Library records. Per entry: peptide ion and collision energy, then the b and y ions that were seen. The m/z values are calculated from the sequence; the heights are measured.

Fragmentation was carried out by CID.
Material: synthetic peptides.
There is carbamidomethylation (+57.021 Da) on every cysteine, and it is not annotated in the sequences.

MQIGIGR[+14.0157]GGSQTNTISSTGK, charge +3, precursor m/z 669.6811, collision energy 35
260.106 160 b(2)
373.190 90 b(3)
392.214 10 y(4)
430.212 20 b(4)
454.738 20 y(9)²⁺
479.246 40 y(5)
543.296 40 b(5)
550.287 20 b(11)²⁺
592.330 60 y(6)
600.811 40 b(12)²⁺
657.833 230 b(13)²⁺
693.378 40 y(7)
708.357 40 b(14)²⁺
732.874 300 y(15)²⁺
764.899 20 b(15)²⁺
789.416 80 y(16)²⁺
807.421 50 y(8)
808.415 90 b(16)²⁺
817.926 779 y(17)²⁺
874.469 999 y(18)²⁺
884.477 10 b(9)
908.468 50 y(9)
938.498 80 y(19)²⁺

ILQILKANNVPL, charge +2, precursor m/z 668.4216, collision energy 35
229.155 370 y(2)
328.223 40 y(3)
355.234 20 b(3)
468.318 20 b(4)
504.814 30 b(9)²⁺
554.348 110 b(10)²⁺
555.338 40 y(10)²⁺
581.402 50 b(5)
602.874 20 b(11)²⁺
627.346 20 y(6)
709.497 10 b(6)
755.441 50 y(7)
780.534 20 b(7)
868.525 30 y(8)
894.577 20 b(8)
981.609 20 y(9)
1008.620 80 b(9)
1107.688 999 b(10)
1109.668 40 y(10)

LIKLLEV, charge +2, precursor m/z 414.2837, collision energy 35
227.175 320 b(2)
247.129 50 y(2)
301.200 90 y(5)²⁺
355.270 180 b(3)
355.744 70 b(6)²⁺
357.742 10 y(6)²⁺
360.213 20 y(3)
468.354 20 b(4)
473.297 40 y(4)
581.438 160 b(5)
601.392 999 y(5)
710.481 380 b(6)
714.476 70 y(6)

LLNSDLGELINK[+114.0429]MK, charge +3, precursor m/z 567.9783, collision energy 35
227.175 100 b(2)
260.649 10 y(3)²⁺
278.153 20 y(2)
317.671 20 y(4)²⁺
341.218 20 b(3)
374.213 30 y(5)²⁺
428.250 10 b(4)
430.755 40 y(6)²⁺
495.276 30 y(7)²⁺
520.291 70 y(3)
523.787 60 y(8)²⁺
543.277 50 b(5)
580.329 30 y(9)²⁺
634.334 200 y(4)
637.842 50 y(10)²⁺
656.361 20 b(6)
681.358 110 y(11)²⁺
713.383 40 b(7)
738.380 999 y(12)²⁺
747.418 100 y(5)
778.411 30 b(13)²⁺
794.922 110 y(13)²⁺
842.425 90 b(8)
860.502 20 y(6)
955.509 60 b(9)
1046.566 10 y(8)

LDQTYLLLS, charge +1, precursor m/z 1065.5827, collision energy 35
621.288 60 b(5)
734.372 190 b(6)
847.456 579 b(7)
960.540 999 b(8)

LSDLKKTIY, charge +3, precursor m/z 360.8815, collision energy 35
182.081 80 y(1)
201.123 30 b(2)
316.150 240 b(3)
343.216 30 b(6)²⁺
383.247 999 y(6)²⁺
440.761 120 y(7)²⁺
450.282 50 b(8)²⁺
484.277 789 y(8)²⁺
524.308 30 y(4)

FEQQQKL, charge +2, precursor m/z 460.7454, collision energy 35
132.102 20 y(1)
258.661 10 y(4)²⁺
260.197 230 y(2)
277.118 589 b(2)
322.690 90 y(5)²⁺
387.211 110 y(6)²⁺
388.255 130 y(3)
395.198 460 b(6)²⁺
405.177 210 b(3)
516.314 190 y(4)
533.235 140 b(4)
644.373 999 y(5)
661.294 420 b(5)
773.415 120 y(6)
789.389 150 b(6)

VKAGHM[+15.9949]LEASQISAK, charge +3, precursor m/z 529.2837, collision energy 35
228.171 40 b(2)
305.182 30 y(3)
320.665 20 b(6)²⁺
377.207 40 b(7)²⁺
418.266 30 y(4)
441.729 140 b(8)²⁺
477.247 80 b(9)²⁺
493.288 60 b(5)
520.763 60 b(10)²⁺
546.325 20 y(5)
547.282 40 y(10)²⁺
584.793 40 b(11)²⁺
615.811 60 y(11)²⁺
633.357 80 y(6)
640.324 10 b(6)
641.335 40 b(12)²⁺
644.322 80 y(12)²⁺
679.840 999 y(13)²⁺
684.851 30 b(13)²⁺
704.394 180 y(7)
720.369 20 b(14)²⁺
743.888 120 y(14)²⁺
833.436 80 y(8)
946.520 30 y(9)
1093.556 10 y(10)

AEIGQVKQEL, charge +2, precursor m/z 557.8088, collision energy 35
201.087 190 b(2)
261.145 50 y(2)
314.171 110 b(3)
363.711 20 b(7)²⁺
371.193 120 b(4)
372.716 70 y(6)²⁺
389.203 80 y(3)
427.740 90 b(8)²⁺
457.769 549 y(8)²⁺
492.261 999 b(9)²⁺
499.251 190 b(5)
517.298 500 y(4)
522.290 40 y(9)²⁺
598.320 350 b(6)
616.366 280 y(5)
726.414 120 b(7)
744.425 90 y(6)
801.446 490 y(7)
854.473 310 b(8)
914.531 270 y(8)
983.516 180 b(9)

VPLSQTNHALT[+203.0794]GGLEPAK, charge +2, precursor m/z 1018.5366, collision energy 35
315.203 749 y(3)
397.245 60 b(4)
444.245 210 y(4)
525.303 130 b(5)
531.291 20 b(10)²⁺
544.795 30 y(9)²⁺
557.329 110 y(5)
580.314 30 y(10)²⁺
614.351 130 y(6)
626.351 240 b(6)
648.843 30 y(11)²⁺
671.372 729 y(7)
683.354 40 b(11)²⁺
711.865 20 b(12)²⁺
740.394 220 b(7)
756.389 60 y(13)²⁺
796.918 60 b(14)²⁺
820.418 100 y(14)²⁺
861.439 20 b(15)²⁺
863.934 999 y(15)²⁺
877.453 639 b(8)
909.965 200 b(16)²⁺
920.476 280 y(16)²⁺
945.484 140 b(17)²⁺
948.490 619 b(9)
969.002 470 y(17)²⁺
975.499 320 y(8)
1061.574 699 b(10)
1088.583 210 y(9)
1159.620 320 y(10)
1296.679 150 y(11)
1365.701 160 b(11)
1410.722 160 y(12)
1422.722 30 b(12)
1479.744 50 b(13)
1511.770 110 y(13)
1592.828 110 b(14)
1639.829 60 y(14)
1721.870 799 b(15)
1726.861 70 y(15)
1839.945 10 y(16)
1889.960 20 b(17)

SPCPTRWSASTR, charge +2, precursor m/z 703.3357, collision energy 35
276.167 111 y(2)
345.123 500 b(3)
363.199 111 y(3)
434.236 278 y(4)
443.205 55 b(7)²⁺
482.752 55 y(8)²⁺
486.721 111 b(8)²⁺
521.268 666 y(5)
522.240 389 b(9)²⁺
531.278 999 y(9)²⁺
611.293 833 y(10)²⁺
616.280 166 b(11)²⁺
659.820 500 y(11)²⁺
707.347 500 y(6)
885.404 222 b(7)
972.436 333 b(8)
1043.473 555 b(9)
1061.549 222 y(9)
1130.505 333 b(10)
1231.552 777 b(11)

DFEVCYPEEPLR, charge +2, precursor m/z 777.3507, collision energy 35
263.103 70 b(2)
385.256 160 y(3)
392.145 180 b(3)
491.214 150 b(4)
514.298 60 y(4)
532.247 10 y(8)²⁺
581.782 20 y(9)²⁺
643.341 20 y(5)
646.303 80 y(10)²⁺
651.244 180 b(5)
719.837 20 y(11)²⁺
740.394 999 y(6)
814.308 440 b(6)
903.457 470 y(7)
911.360 10 b(7)
1040.403 30 b(8)
1063.488 609 y(8)
1162.556 180 y(9)
1169.446 170 b(9)
1291.599 20 y(10)
1379.582 20 b(11)